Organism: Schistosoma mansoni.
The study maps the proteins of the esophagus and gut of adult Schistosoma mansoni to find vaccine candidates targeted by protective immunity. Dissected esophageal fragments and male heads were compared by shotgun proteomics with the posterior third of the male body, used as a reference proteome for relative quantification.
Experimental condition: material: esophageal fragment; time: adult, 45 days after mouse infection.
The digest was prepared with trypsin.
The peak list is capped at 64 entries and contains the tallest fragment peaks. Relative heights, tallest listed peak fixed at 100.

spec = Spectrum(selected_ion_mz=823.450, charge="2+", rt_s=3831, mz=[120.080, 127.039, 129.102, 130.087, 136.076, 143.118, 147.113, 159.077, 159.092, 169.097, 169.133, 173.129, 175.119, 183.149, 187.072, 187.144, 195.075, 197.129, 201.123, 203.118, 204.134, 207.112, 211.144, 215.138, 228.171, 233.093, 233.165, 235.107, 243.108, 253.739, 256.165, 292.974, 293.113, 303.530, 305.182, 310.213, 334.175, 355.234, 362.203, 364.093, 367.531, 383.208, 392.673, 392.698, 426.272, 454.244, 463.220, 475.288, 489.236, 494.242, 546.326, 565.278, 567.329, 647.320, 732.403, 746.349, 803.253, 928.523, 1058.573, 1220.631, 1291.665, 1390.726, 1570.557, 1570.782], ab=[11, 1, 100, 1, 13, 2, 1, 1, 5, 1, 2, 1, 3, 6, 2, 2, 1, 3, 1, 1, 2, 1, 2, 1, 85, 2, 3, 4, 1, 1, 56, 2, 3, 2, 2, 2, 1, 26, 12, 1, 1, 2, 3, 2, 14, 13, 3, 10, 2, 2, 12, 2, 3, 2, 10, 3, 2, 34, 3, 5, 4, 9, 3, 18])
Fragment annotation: {"a1": 129.102, "a2": 228.171, "b2": 256.165, "y9": 928.523, "b3": 355.234, "b4": 426.272, "internal PVWA": 454.244, "immonium Y": 136.076, "y4": 362.203, "y6": 546.326, "y5": 475.288, "y7": 732.403, "y13": 1390.726, "y11": 1220.631, "immonium W": 159.092, "y12": 1291.665, "internal AY": 235.107, "internal PVWAI": 567.329, "internal YE": 293.113, "internal PV": 197.129, "internal VAYE": 463.220, "internal PV-CO": 169.133, "internal PVW": 383.208, "y2": 204.134, "internal YEPV": 489.236, "y3": 305.182, "internal VAY": 334.175, "y1-NH3": 130.087, "internal GT": 159.077, "y1": 147.113, "internal AY-CO": 207.112}
Peptide call: [Carbamidomethyl]-VVVAYEPVWAIGTGK, 75%; alternatively other, 25%
Neutral mass: 1644.885 Da